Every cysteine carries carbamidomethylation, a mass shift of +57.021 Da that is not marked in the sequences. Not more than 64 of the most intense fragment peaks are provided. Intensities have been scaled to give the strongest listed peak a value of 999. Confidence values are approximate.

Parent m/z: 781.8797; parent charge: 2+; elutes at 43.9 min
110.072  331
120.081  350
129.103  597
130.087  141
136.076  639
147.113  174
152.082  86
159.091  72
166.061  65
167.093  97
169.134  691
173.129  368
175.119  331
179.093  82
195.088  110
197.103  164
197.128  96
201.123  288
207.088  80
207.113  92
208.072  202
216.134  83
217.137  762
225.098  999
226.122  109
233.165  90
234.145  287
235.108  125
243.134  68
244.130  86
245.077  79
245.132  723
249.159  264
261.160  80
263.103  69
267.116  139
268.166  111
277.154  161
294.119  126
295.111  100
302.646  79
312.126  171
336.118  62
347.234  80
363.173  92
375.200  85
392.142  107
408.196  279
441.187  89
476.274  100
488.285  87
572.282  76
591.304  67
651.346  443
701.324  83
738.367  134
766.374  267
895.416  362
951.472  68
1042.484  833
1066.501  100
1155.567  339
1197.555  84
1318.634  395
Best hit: IMYLFEDYLAER
Chance of being right: 0.99
Mods: none; Chemical formula: C73H107N15O21S; Matched intensity: 49%; Bonds covered: 9 of 11; Protein: Sulfide:quinone oxidoreductase, mitochondrial (EmuJ_001157900, A0A068YGQ7); Position in protein: 236-247; Protein's organism: Echinococcus multilocularis; Precursor neutral mass: 1561.745 Da; Residues whose order the peaks leave open: I1-M2, A10-E11
Peak annotations: y8 at 1042.48; a2 at 217.14; b2 at 245.13; imm(Y) at 136.08; y5 at 651.35; y10 at 1318.63; y7 at 895.42; imm(F) at 120.08; y9 at 1155.57; y1 at 175.12; b3 at 408.20; y6 at 766.37; int. YL-CO at 249.16; int. YL at 277.15; int. MY-CO at 267.12; int. FED at 392.14; int. MY at 295.11; int. LF-CO at 233.17; y4 at 488.29; y3 at 375.20; int. LF at 261.16; int. ED at 245.08
Apparently also in the isolation window: SHSFLESLDKMDNVFDELSK [z=3] - y1 at 147.11; b2 at 225.10; y2 at 234.15; y4 at 476.27; b5 at 572.28; b6 at 701.32; y6 at 738.37; y8 at 951.47; y9 at 1066.50

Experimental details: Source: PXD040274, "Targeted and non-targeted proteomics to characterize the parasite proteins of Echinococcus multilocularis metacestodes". The biological source of the sample is Echinococcus multilocularis. Sample details: material: metacestode vesicle tissue; method: nanoLC C18, Q Exactive, data-dependent label-free. Peptides were produced with trypsin as the protease. Fragmentation by HCD.